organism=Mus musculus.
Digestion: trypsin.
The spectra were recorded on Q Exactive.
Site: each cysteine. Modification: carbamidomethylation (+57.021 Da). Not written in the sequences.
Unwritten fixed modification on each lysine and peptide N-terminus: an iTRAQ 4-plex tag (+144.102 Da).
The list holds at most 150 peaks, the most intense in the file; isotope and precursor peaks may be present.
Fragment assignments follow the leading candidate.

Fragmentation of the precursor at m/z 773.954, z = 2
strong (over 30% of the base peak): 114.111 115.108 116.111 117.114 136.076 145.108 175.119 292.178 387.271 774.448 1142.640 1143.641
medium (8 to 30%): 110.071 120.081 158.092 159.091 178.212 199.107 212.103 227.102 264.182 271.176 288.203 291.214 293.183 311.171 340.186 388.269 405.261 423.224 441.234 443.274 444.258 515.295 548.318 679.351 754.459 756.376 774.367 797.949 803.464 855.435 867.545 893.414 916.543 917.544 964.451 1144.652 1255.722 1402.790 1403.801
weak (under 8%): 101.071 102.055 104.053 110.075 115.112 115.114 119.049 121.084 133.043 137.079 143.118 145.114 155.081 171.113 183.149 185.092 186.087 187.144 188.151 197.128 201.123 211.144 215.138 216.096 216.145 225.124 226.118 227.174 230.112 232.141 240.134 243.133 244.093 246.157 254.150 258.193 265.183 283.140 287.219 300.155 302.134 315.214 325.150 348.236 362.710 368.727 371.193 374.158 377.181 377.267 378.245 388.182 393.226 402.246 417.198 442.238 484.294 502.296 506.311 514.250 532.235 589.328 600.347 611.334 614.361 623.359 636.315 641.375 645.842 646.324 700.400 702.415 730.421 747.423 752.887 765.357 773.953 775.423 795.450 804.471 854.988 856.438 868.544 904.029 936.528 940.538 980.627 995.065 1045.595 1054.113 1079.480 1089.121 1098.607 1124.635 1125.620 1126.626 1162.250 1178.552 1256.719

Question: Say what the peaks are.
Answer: 175.119 [y1 +R], 288.203 [y2 +L], 387.271 [y3 +V], 502.296 [y4 +D], 589.328 [y5 +S], 702.415 [y6 +I], 803.464 [y7 +T], 916.543 [y8 +I], 1142.640 [y10 +PE], 1255.722 [y11 +I], 292.178 [b1 +F], 405.261 [b2 +I], 1045.595 [b8], 158.092 [y1-NH3], 271.176 [y2-NH3], 393.226 [y7-H2O++], 1124.635 [y10-H2O], 1125.620 [y10-NH3], 264.182 [a1], 377.267 [a2], 773.953 [parent++], 302.134 [SDV internal], 340.186 [IPE internal], 417.198 [TISD internal], 441.234 [PEIT internal], 102.055 [immonium E], 120.081 [immonium F], 145.108 [cleaved tag], 114.111 [reporter], 115.108 [reporter], 115.112 [reporter], 115.114 [reporter], 116.111 [reporter], 117.114 [reporter], 121.084 [immonium F M+1], 265.183 [a1 M+1], 293.183 [b1 M+1], 442.238 [PEIT internal M+1], 804.471 [y7 M+1], 917.544 [y8 M+1], 1126.626 [y10-NH3 M+1], 1143.641 [y10 M+1], 1144.652 [y10 M+2], 1256.719 [y11 M+1]

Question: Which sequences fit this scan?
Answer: FIPEITISDVLR (very strong, 99%)

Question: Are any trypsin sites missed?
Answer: Zero.

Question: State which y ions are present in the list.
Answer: y1, y2, y3, y4, y5, y6, y7, y8, y10 and y11.